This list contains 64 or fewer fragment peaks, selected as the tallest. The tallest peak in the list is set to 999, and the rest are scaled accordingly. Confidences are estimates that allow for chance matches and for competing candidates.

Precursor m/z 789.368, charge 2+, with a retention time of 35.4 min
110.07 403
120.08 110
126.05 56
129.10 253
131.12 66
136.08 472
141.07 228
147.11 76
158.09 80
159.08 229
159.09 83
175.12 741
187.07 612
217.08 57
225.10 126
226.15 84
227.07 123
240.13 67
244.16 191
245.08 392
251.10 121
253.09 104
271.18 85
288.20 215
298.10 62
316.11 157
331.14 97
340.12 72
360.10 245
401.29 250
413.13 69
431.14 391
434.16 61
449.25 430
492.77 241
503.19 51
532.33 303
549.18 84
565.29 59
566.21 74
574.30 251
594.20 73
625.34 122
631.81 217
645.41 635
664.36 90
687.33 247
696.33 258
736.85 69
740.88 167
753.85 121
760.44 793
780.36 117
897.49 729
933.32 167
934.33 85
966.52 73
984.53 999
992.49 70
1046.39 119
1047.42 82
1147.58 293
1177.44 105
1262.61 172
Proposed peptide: ADEDYSHDLMLLR (confidence 99%)
Mods: none
Formula: C67H104N18O24S
Calculated monoisotopic mass: 1576.7192 Da
Intensity explained: 84%
Source protein: Kallikrein-1 (KLK1, P06870)
Protein positions: 113-125
Organism: Homo sapiens
Observed mass: 1576.721 Da
Stretches of unproven order: none
Interpreted peaks:
110.07 403 Imm-H
120.08 110 unassigned
126.05 56 unassigned
129.10 253 unassigned
131.12 66 unassigned
136.08 472 Imm-Y
141.07 228 unassigned
147.11 76 unassigned
158.09 80 y1-NH3
159.08 229 a2
159.09 83 unassigned
175.12 741 y1
187.07 612 b2
217.08 57 int DE-CO
225.10 126 int SH
226.15 84 unassigned
227.07 123 int DE-H2O
240.13 67 unassigned
244.16 191 unassigned
245.08 392 int DE
251.10 121 int YS
253.09 104 int HD
271.18 85 y2-NH3
288.20 215 y2
298.10 62 b3-H2O
316.11 157 b3
331.14 97 unassigned
340.12 72 int SHD
360.10 245 int DED
401.29 250 y3
413.13 69 b4-H2O
431.14 391 b4
434.16 61 unassigned
449.25 430 y7 2+
492.77 241 y8 2+
503.19 51 int DYSH
532.33 303 y4
549.18 84 unassigned
565.29 59 y9-H2O 2+
566.21 74 a5
574.30 251 y9 2+
594.20 73 b5
625.34 122 unassigned
631.81 217 y10 2+
645.41 635 y5
664.36 90 unassigned
687.33 247 y11-H2O 2+
696.33 258 y11 2+
736.85 69 unassigned
740.88 167 unassigned
753.85 121 y12 2+
760.44 793 y6
780.36 117 precursor-H2O 2+
897.49 729 y7
933.32 167 b8
934.33 85 unassigned
966.52 73 y8-H2O
984.53 999 y8
992.49 70 unassigned
1046.39 119 b9
1047.42 82 unassigned
1147.58 293 y9
1177.44 105 b10
1262.61 172 y10

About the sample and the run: Sample: Homo sapiens. Sample conditions: material: urine; clinical group: healthy; extract: protein fraction (ultrafiltration retentate, digested); fraction: fraction 6; method: LC-MS/MS, Q Exactive. Method used for fragmentation: HCD.